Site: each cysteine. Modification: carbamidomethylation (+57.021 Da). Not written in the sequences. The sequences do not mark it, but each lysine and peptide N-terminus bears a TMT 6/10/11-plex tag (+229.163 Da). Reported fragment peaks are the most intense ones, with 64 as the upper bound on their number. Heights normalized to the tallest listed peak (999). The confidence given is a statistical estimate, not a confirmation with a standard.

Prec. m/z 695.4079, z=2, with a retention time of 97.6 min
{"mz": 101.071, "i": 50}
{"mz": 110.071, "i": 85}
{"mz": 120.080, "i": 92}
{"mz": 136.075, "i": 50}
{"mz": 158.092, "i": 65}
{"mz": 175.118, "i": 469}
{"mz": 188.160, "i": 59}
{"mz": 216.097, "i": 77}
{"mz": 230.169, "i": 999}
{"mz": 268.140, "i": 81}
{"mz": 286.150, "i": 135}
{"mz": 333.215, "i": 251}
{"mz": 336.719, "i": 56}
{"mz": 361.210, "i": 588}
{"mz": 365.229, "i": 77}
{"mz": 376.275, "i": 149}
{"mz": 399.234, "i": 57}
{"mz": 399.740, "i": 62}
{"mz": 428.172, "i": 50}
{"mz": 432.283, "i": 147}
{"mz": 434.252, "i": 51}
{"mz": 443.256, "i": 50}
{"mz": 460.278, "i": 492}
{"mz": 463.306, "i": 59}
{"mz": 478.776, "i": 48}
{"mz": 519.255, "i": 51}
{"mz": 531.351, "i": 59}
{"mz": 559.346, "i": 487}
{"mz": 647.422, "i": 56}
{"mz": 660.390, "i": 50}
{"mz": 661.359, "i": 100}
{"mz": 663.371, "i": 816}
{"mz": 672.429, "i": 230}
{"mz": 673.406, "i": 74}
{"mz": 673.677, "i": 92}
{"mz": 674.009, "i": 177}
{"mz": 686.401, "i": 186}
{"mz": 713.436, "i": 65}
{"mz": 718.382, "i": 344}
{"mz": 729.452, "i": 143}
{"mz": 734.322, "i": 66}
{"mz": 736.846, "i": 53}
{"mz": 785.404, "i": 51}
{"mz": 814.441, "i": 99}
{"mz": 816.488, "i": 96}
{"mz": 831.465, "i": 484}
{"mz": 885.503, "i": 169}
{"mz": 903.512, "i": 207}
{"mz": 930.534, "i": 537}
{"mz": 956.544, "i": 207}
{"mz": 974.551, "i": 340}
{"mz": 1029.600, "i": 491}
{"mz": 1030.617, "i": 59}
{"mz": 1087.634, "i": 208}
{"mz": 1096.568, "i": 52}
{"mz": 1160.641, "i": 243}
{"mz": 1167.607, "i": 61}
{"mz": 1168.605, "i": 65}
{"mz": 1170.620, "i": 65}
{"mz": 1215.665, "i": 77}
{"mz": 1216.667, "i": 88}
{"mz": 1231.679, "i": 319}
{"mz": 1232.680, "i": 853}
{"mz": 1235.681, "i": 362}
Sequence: MVVLGSSALQR
Certainty: very strong
Mods: only the fixed ones
Elemental formula: C57[13C]4H109N16[15N]O17S
Matched intensity: 61%
Bonds covered: 10 of 10
Protein match: NADH-ubiquinone oxidoreductase 75 kDa subunit, mitochondrial (NDUFS1, A0ABI7ZB33)
Peptide ends: one end was not made by the enzyme
Peak annotations: 175.118 [y1 +R]; 661.359 [y6]; 718.382 [y7 +G]; 831.465 [y8 +L]; 930.534 [y9 +V]; 1029.600 [y10 +V]; 361.210 [b1 +M]; 460.278 [b2 +V]; 559.346 [b3 +V]; 672.429 [b4 +L]; 729.452 [b5 +G]; 816.488 [b6 +S]; 903.512 [b7 +S]; 974.551 [b8 +A]; 1087.634 [b9 +L]; 158.092 [y1-NH3]; 286.150 [y2-NH3]; 399.234 [y3-NH3]; 814.441 [y8-NH3]; 885.503 [b7-H2O]; 956.544 [b8-H2O]; 333.215 [a1]; 432.283 [a2]; 531.351 [a3]; 686.401 [precursor-H2O++]; 101.071 [immonium Q]; 230.169 [whole tag]

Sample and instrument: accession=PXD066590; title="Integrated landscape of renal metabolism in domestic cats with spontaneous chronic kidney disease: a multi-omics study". Species of origin: Felis catus. Sample conditions: material: kidney cortex. Cleaved with trypsin. Source instrument: Orbitrap Fusion Lumos.